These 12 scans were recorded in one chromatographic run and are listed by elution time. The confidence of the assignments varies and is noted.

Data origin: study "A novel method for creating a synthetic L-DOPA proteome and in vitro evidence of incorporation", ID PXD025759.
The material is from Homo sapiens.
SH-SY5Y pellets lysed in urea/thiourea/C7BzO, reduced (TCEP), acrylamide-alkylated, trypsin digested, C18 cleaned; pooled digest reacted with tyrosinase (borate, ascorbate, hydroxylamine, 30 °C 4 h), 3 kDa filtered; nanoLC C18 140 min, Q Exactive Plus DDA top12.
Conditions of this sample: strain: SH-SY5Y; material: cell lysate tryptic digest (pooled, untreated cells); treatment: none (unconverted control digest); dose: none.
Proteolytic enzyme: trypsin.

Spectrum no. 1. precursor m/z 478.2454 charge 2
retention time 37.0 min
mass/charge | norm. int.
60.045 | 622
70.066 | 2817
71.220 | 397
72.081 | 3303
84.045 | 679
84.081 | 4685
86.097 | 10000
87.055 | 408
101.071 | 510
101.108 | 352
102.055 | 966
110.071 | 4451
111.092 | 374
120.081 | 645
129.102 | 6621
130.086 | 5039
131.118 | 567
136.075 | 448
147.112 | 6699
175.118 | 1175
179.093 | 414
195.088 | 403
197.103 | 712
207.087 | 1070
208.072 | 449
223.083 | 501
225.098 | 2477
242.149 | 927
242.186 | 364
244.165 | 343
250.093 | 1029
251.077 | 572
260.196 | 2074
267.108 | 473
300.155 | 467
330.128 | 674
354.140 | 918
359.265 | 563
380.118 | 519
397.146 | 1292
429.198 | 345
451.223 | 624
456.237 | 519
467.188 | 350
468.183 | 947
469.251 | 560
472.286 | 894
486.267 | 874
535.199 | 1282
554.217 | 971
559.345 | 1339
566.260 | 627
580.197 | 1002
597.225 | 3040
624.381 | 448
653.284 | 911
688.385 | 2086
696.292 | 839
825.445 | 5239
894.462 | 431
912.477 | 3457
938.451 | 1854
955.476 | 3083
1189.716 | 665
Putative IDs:
* (carb)-SHEAEVLK: 0.90
Theoretical neutral mass: 954.4771 Da
Precursor neutral mass: 954.476 Da
Matched peaks:
ion	m/z
immonium L/I	86.097
y1	147.112
y1-H2O	129.102
y7	825.445
y1-NH3	130.086
immonium K-NH3	84.081
immonium H	110.071
immonium V	72.081
p	955.476
b5	597.225
y6	688.385
y2	260.196
y5	559.345
b3	397.146
b2-H2O	250.093
immonium E	102.055
b4	468.183
b6	696.292
immonium E-H2O	84.045
internal EAE	330.128
immonium S	60.045
y3	359.265
internal HE	267.108
internal AEV	300.155
y2-H2O	242.186
immonium K	101.108
internal HEAE	467.188
internal EAEV	429.198

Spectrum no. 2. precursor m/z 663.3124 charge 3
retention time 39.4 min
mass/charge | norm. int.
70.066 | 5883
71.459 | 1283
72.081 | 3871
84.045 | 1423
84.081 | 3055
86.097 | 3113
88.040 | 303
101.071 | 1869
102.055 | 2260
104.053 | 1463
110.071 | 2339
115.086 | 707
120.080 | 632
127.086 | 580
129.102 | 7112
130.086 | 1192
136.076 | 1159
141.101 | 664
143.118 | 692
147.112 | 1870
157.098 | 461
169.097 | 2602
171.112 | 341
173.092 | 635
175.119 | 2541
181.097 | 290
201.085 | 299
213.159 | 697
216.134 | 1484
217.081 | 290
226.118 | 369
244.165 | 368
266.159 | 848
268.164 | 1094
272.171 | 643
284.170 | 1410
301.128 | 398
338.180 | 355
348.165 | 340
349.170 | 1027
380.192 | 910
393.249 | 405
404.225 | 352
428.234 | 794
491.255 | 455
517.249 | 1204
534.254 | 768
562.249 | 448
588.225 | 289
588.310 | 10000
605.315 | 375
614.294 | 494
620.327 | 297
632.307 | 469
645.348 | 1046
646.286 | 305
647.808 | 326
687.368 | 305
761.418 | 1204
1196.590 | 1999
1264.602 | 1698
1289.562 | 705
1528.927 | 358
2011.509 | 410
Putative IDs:
* SKPSDEGSSEEPAVPSGTAR: 0.90
Theoretical neutral mass: 1986.9130 Da
Precursor neutral mass: 1986.915 Da
Specificity: one end was not made by the enzyme
Matched peaks:
ion	m/z
y6	588.310
immonium P	70.066
immonium V	72.081
immonium K-NH3	84.081
y1	175.119
immonium E	102.055
b2	216.134
immonium E-H2O	84.045
internal PAV	268.164
y9++	428.234
b3++	157.098
y5	491.255
y4	404.225
y7	687.368
immonium D	88.040

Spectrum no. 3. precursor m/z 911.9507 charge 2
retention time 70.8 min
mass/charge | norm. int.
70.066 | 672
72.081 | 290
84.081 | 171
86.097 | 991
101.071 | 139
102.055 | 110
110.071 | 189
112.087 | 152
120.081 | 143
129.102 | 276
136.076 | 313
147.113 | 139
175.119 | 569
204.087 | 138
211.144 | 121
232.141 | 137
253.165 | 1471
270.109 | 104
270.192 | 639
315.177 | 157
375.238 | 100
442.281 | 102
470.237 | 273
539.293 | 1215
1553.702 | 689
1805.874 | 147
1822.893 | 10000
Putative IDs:
* LRPGDC(pam)EVC(pam)ISYLGR: 0.90
Theoretical neutral mass: 1821.8866 Da
Precursor neutral mass: 1821.887 Da
Specificity: one end was not made by the enzyme
Matched peaks:
ion	m/z
p	1822.893
b2-NH3	253.165
b5	539.293
immonium L/I	86.097
y13	1553.702
immonium P	70.066
b2	270.192
y1	175.119
immonium Y	136.076
immonium V	72.081
immonium R-NH3	112.087
y2	232.141
immonium E	102.055
internal PGD	270.109

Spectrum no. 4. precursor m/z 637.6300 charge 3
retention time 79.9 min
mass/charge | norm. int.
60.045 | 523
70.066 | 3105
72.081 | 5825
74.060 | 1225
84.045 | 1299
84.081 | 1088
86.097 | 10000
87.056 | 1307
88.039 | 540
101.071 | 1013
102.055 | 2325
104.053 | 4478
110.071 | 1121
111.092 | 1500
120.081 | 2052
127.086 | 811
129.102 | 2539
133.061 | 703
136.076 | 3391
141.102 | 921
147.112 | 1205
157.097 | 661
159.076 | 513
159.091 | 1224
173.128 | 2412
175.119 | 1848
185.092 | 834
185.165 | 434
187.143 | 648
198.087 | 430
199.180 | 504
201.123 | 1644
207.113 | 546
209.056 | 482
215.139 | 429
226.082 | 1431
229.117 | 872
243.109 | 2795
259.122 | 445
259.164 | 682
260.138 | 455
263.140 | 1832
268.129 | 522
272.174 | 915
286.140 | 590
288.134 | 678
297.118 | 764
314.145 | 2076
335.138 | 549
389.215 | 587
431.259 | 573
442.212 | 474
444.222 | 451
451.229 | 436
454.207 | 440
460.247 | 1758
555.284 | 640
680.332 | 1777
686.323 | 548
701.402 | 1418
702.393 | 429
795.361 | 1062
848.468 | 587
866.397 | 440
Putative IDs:
* (carb)-SKPGAAMVEMADGYAVDR: 0.65
* SK(carb)PGAAMVEMADGYAVDR: 0.05
* other: 0.30
Precursor neutral mass: 1909.868 Da
Matched peaks under the best match:
ion	m/z
immonium V	72.081
immonium M	104.053
immonium Y	136.076
immonium P	70.066
immonium E	102.055
y1	175.119
y6	680.332
y4	460.247
immonium E-H2O	84.045
immonium K-NH3	84.081
y7	795.361
b6	555.284
internal AVD	286.140
y3	389.215
b7	686.323
b4++	207.113
immonium D	88.039
immonium S	60.045
y8	866.397

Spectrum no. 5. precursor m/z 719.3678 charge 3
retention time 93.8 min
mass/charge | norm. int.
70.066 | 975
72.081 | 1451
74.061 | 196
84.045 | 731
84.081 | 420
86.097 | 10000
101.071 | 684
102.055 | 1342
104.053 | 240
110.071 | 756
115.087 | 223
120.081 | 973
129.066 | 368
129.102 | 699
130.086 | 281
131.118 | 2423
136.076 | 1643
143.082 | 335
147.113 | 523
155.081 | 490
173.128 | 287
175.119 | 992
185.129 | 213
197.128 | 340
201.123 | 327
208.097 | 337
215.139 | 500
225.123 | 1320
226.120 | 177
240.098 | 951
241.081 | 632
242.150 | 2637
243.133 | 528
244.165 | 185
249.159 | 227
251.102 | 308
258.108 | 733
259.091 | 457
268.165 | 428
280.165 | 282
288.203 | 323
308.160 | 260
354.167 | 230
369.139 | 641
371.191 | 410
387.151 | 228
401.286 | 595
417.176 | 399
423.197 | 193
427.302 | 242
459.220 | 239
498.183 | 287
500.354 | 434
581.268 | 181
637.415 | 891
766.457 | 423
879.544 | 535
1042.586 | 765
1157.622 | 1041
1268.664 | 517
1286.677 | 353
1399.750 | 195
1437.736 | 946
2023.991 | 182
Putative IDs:
* LQEQEELEN(deam)YIEHVLLR: 0.99
Theoretical neutral mass: 2155.0797 Da
Precursor neutral mass: 2155.082 Da
Matched peaks:
ion	m/z
immonium L/I	86.097
b2	242.150
immonium Y	136.076
immonium V	72.081
immonium E	102.055
b2-NH3	225.123
y9	1157.622
y1	175.119
internal QE-H2O	240.098
y5	637.415
y8	1042.586
immonium H	110.071
internal QE	258.108
immonium E-H2O	84.045
immonium Q	101.071
internal EQE-H2O	369.139
internal EE-H2O	241.081
y3	401.286
y7	879.544
internal EL	243.133
y10-H2O	1268.664
internal EL-CO	215.139
internal EE	259.091
y4	500.354
y6	766.457
b3	371.191
y10	1286.677
y2	288.203
b3-NH3	354.167
internal EQE	387.151
y11	1399.750

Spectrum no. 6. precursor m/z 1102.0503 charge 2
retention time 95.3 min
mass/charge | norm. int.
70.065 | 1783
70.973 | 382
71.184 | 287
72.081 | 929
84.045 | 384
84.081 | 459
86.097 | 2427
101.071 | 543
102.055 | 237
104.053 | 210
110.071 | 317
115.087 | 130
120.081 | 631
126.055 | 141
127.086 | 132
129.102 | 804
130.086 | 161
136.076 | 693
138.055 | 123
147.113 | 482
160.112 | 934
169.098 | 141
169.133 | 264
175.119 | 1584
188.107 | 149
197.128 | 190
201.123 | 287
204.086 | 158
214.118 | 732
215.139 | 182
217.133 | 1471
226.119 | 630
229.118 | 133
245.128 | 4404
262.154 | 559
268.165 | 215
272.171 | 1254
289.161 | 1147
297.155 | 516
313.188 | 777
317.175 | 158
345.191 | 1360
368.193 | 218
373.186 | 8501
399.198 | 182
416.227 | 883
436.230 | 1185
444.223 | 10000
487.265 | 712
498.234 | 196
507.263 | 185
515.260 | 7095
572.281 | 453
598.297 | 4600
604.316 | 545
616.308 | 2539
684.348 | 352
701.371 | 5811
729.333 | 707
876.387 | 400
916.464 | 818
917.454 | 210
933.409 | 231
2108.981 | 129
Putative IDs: unknown
Precursor neutral mass: 2202.086 Da

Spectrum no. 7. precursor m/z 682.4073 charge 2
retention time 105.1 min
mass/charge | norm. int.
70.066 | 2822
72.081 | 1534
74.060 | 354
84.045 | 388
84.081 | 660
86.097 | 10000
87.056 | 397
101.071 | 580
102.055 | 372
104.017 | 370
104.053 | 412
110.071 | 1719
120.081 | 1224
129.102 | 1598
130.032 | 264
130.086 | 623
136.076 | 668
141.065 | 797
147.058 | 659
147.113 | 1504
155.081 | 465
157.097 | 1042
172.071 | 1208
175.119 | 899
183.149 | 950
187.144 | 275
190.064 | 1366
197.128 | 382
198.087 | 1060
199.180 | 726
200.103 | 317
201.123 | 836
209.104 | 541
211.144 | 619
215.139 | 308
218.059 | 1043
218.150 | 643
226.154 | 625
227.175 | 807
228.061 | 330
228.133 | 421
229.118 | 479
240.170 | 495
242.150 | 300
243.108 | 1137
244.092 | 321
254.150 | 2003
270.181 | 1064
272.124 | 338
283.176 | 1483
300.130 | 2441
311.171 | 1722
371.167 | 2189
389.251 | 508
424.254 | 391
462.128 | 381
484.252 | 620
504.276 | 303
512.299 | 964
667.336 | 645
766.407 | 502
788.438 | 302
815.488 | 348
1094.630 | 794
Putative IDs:
* (carb)-LIAHAGSLLNLAK: 0.90
Theoretical neutral mass: 1362.7983 Da
Precursor neutral mass: 1362.800 Da
Matched peaks:
ion	m/z
immonium L/I	86.097
immonium H	110.071
a1	129.102
y1	147.113
b2	270.181
b1	157.097
y10++	512.299
y2-NH3	201.123
y11	1094.630
immonium K-NH3	84.081
y2	218.150
y1-NH3	130.086
immonium N	87.056
b8-H2O	788.438

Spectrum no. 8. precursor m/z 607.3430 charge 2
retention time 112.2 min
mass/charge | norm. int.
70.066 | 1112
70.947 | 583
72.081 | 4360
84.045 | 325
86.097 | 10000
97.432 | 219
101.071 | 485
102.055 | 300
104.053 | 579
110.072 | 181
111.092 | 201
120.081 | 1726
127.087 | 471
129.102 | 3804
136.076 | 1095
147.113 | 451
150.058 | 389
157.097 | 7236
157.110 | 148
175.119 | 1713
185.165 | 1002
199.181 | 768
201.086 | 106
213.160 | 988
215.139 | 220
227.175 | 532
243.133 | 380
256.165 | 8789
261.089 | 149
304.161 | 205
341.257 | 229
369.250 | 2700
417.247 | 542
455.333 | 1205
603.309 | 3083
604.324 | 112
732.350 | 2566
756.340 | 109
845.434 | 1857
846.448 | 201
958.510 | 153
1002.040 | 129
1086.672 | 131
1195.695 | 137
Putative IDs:
* (carb)-LVILEGELER: 0.90
Theoretical neutral mass: 1212.6714 Da
Precursor neutral mass: 1212.671 Da
Matched peaks:
ion	m/z
immonium L/I	86.097
b2	256.165
b1	157.097
immonium V	72.081
a1	129.102
y5	603.309
b3	369.250
y6	732.350
y7	845.434
y1	175.119
internal VI-CO	185.165
internal VI	213.160
internal IL-CO	199.181
y3	417.247
internal IL	227.175
internal LE	243.133
immonium E-H2O	84.045
immonium E	102.055
a3	341.257
internal LE-CO	215.139
y2	304.161
y8	958.510
y1-H2O	157.110

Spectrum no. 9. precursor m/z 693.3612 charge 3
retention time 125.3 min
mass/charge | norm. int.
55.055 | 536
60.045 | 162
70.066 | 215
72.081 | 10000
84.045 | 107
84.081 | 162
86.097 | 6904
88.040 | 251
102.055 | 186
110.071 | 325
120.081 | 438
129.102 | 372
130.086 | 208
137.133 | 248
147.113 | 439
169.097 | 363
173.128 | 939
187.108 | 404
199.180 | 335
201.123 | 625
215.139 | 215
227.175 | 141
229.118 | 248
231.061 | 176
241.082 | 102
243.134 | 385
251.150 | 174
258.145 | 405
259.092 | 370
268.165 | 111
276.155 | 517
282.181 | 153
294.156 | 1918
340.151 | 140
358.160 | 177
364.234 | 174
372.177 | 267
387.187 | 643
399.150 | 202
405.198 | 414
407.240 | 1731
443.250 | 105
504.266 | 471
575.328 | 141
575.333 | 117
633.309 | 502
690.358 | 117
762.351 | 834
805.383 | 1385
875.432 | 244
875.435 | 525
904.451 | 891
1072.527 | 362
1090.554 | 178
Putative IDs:
* (carb)-LHLPADDVVSIIEEVEEK: 0.85
* other: 0.15
Theoretical neutral mass: 2077.0579 Da
Precursor neutral mass: 2077.062 Da
Matched peaks:
ion	m/z
immonium V	72.081
immonium L/I	86.097
b2	294.156
b3	407.240
b7	805.383
internal SI-CO	173.128
b8	904.451
y6	762.351
y3-H2O	387.187
internal SI	201.123
y7	875.435
y2	276.155
y5	633.309
y4	504.266
y1	147.113
y3	405.198
y2-H2O	258.145
internal VS	187.108
internal IE	243.134
a1	129.102
internal EE	259.092
internal PA	169.097
internal II-CO	199.180
immonium H	110.071
internal IEE	372.177
immonium D	88.040
internal EV	229.118
internal IE-CO	215.139
immonium P	70.066
y1-NH3	130.086
internal PADD	399.150
immonium E	102.055
b10	1090.554
internal EEV	358.160
internal DD	231.061
internal HL	251.150
immonium S	60.045
immonium K-NH3	84.081
internal LPA	282.181
b5	575.328
internal II	227.175
internal EEV-H2O	340.151
b6	690.358
immonium E-H2O	84.045
internal SIIE	443.250
internal EE-H2O	241.082

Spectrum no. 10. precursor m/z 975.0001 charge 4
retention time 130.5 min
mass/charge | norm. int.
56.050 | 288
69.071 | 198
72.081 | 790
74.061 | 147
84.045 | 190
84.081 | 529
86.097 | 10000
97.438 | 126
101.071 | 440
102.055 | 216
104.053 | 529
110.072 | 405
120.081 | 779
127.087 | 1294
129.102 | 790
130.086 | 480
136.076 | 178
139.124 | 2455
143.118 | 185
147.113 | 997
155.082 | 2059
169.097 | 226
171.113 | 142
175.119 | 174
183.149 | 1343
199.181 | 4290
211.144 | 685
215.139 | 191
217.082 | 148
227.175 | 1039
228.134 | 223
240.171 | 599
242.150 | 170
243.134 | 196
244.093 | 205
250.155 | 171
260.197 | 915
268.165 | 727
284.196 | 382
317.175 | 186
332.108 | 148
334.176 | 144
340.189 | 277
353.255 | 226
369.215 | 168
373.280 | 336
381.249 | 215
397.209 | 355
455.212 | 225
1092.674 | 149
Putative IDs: no reliable match
Precursor neutral mass: 3895.971 Da

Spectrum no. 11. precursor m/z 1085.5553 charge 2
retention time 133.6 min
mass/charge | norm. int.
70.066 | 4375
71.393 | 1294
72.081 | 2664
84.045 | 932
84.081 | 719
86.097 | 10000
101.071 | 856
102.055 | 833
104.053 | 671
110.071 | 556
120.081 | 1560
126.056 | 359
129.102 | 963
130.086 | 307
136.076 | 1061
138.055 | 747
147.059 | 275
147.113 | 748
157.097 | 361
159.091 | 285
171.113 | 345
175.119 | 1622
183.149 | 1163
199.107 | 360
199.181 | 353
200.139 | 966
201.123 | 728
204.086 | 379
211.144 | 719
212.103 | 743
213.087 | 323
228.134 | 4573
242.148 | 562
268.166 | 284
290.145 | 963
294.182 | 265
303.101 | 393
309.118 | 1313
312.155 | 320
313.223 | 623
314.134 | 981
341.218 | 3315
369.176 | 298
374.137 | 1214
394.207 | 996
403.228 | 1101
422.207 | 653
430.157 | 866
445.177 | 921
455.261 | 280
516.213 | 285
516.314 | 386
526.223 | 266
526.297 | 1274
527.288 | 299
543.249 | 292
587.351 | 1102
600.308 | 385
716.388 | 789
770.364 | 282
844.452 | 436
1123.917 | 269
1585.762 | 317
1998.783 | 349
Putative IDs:
* (carb)-ALINADELASDVAGAEALLDR: 0.90
Theoretical neutral mass: 2169.0913 Da
Precursor neutral mass: 2169.096 Da
Matched peaks:
ion	m/z
immonium L/I	86.097
b2	228.134
b3	341.218
immonium V	72.081
y1	175.119
b5	526.297
y5	587.351
y3	403.228
a2	200.139
y2	290.145
immonium E-H2O	84.045
internal NADE	430.157
immonium E	102.055
y6	716.388
a3	313.223
y8	844.452
y4	516.314
internal VA	171.113
b7	770.364
b4	455.261

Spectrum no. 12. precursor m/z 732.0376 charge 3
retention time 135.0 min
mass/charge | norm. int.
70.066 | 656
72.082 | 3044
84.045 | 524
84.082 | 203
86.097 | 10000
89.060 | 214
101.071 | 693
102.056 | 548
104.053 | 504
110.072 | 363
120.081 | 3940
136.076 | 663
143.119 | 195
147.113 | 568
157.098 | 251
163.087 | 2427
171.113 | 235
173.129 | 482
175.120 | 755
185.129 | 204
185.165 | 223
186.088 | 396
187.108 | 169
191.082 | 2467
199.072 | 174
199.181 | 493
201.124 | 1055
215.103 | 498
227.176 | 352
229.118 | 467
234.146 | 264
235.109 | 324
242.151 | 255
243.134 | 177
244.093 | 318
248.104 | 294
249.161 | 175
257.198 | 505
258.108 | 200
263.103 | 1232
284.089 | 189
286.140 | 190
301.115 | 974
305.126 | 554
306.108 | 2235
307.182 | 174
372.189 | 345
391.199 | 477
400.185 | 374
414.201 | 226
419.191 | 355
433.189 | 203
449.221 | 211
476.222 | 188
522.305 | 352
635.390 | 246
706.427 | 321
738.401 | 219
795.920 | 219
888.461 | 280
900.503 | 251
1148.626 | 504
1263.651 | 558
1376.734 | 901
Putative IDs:
* (carb)-FDLGQDVIDFTGHALALYR: 0.85
* other: 0.15
Theoretical neutral mass: 2193.0855 Da
Precursor neutral mass: 2193.091 Da
Matched peaks:
ion	m/z
immonium L/I	86.097
immonium F	120.081
immonium V	72.082
b1	191.082
a1	163.087
b2	306.108
internal DF	263.103
internal DL-CO	201.124
internal GQD	301.115
y12	1376.734
y1	175.120
immonium Q	101.071
immonium Y	136.076
y11	1263.651
immonium Q-NH3	84.045
y10	1148.626
internal DV	215.103
a3	391.199
internal DL	229.118
internal GQ	186.088
internal GQDV	400.185
immonium H	110.072
b3	419.191
y4	522.305
internal DF-CO	235.109
y6	706.427
internal QD	244.093
y16++	888.461
y8	900.503
y5	635.390
internal LG	171.113
internal DLGQ	414.201
y13++	738.401
y14++	795.920
internal AL	185.129
internal LG-CO	143.119
internal DLG	286.140
internal DV-CO	187.108